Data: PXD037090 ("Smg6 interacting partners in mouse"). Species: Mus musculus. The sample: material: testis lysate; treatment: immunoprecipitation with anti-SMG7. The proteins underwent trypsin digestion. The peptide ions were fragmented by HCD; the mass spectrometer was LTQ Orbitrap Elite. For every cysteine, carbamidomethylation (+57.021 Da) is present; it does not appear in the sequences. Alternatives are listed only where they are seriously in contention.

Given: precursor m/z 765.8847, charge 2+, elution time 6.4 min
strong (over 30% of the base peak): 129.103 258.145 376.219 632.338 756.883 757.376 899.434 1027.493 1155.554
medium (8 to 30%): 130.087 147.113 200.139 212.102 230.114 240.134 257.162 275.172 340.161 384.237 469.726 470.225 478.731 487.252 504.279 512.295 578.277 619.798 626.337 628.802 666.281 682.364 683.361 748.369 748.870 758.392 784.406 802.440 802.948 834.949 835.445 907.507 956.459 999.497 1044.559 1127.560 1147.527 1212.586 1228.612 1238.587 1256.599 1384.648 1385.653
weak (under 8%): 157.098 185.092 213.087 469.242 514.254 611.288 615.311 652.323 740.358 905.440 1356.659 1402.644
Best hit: NLRGANGTDGAQTQK
Estimated confidence: 0.99
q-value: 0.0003
Organism: Mus musculus
Neutral mass: 1529.755 Da
Residues the ladder does not order: N1-L2, G4-A5
What each peak is:
- 757.38: precursor-NH3++
- 899.43: b(9)+
- 1027.49: b(11)+
- 376.22: y(3)+
- 632.34: y(6)+
- 1155.55: b(12)+
- 756.88: precursor-H2O++
- 258.15: y(2)-NH3+
- 129.10: y(1)-H2O+
- 147.11: y(1)+
- 1127.56: a(12)+
- 130.09: y(1)-NH3+
- 1256.60: b(13)+
- 275.17: y(2)+
- 384.24: b(3)+
- 999.50: a(11)+
- 230.11: int QT
- 628.80: b(13)++
- 257.16: y(2)-H2O+
- 683.36: b(7)+
- 956.46: b(10)+
- 1228.61: a(13)+
- 478.73: b(10)++
- 1385.65: b(14)+ isotope
- 784.41: b(8)+
- 626.34: b(6)+
- 212.10: int QT-H2O
- 619.80: b(13)-H2O++
- 487.25: y(4)-NH3+
- 200.14: a(2)+
- 470.23: b(10)-NH3++
- 1384.65: b(14)+
- 1238.59: b(13)-H2O+
- 578.28: b(12)++
- 512.30: b(5)+
- 504.28: y(4)+
- 469.73: b(10)-H2O++
- 1147.53: y(12)+
- 514.25: b(11)++
- 652.32: y(13)++
- 1356.66: a(14)+
- 615.31: y(6)-NH3+
- 905.44: y(9)+